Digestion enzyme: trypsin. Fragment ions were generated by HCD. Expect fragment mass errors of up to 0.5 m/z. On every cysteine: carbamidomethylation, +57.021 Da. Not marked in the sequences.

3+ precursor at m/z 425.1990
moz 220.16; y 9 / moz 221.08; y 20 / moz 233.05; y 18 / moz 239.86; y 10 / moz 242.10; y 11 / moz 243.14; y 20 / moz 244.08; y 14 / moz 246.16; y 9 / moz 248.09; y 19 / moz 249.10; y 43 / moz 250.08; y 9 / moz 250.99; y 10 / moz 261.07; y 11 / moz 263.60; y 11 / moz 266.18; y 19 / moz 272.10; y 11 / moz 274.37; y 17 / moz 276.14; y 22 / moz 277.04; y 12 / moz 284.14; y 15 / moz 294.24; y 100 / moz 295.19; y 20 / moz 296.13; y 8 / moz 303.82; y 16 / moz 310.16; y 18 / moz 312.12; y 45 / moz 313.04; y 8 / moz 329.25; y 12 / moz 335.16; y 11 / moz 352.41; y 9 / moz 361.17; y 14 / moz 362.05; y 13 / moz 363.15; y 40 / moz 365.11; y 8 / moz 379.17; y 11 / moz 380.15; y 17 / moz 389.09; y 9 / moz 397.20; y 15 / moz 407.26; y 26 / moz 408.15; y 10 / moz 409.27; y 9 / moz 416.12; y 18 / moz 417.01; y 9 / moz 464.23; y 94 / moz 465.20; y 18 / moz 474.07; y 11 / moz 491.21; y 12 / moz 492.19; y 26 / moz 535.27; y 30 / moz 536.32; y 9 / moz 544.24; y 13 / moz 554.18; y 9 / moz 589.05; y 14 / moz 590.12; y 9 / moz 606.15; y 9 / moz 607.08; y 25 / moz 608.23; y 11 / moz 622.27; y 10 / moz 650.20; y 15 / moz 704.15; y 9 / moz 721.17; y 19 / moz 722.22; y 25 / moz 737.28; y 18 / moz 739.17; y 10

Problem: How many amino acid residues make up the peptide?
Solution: Residues: 11.

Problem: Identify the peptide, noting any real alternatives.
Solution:
#1 QHNEDDAGIFK (0.99)

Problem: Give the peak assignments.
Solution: b2-H2O 248.09 | b2-NH3 249.10 | b2 266.18 | y2-H2O 276.14 | y2 294.24 | b3-NH3 363.15 | b3 380.15 | y3 407.26 | y3 isotope 408.15 | y4 464.23 | y4 isotope 465.20 | b4-NH3 492.19 | y5 535.27 | y5 isotope 536.32 | b6 739.17

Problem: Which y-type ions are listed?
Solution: y2, y3, y4 and y5.